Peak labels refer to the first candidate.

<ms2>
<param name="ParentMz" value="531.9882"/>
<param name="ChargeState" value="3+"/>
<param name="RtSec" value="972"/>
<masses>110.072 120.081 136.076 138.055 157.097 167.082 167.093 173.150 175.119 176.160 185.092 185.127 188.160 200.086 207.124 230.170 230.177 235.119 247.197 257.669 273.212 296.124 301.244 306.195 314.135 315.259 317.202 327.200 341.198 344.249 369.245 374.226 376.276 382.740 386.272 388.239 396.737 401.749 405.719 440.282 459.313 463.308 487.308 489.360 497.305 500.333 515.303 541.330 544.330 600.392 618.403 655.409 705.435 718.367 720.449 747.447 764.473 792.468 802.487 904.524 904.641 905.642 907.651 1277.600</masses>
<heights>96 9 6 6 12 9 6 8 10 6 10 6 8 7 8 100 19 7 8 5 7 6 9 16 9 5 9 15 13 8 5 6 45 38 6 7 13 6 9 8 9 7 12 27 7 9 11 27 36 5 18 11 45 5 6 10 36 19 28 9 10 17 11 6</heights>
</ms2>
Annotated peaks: 110.072 [imm(H)], 230.170 [intact tag], 296.124 [int(PSE-H2O)], 314.135 [int(PSE)], 376.276 [y(1)+], 386.272 [b(1)+], 396.737 [b(5)++], 401.749 [y(5)++], 440.282 [b(2)-NH3+], 489.360 [y(2)+], 541.330 [b(3)-NH3+], 600.392 [y(3)-H2O+], 618.403 [y(3)+], 655.409 [b(4)+], 705.435 [y(4)+], 764.473 [a(5)+], 792.468 [b(5)+], 802.487 [y(5)+]
Top candidate: (tmt)-RATPHPSELK(tmt)
Confidence in the match: 99%
Calculated mass: 1592.9404 Da; Mass error: +1.5 ppm; Matched intensity: 52%; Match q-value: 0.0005; Species: Homo sapiens; Measured neutral mass: 1592.943 Da

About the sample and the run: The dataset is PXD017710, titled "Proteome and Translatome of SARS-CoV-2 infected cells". Organism(s): Homo sapiens. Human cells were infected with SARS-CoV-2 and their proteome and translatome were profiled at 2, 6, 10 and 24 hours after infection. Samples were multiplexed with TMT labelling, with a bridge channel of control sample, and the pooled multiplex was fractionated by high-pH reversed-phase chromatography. Sample details: run type: fraction series; material: cells; fraction: 7. Digestion protease: trypsin. Acquisition details: instrument Q Exactive HF, fragmentation HCD.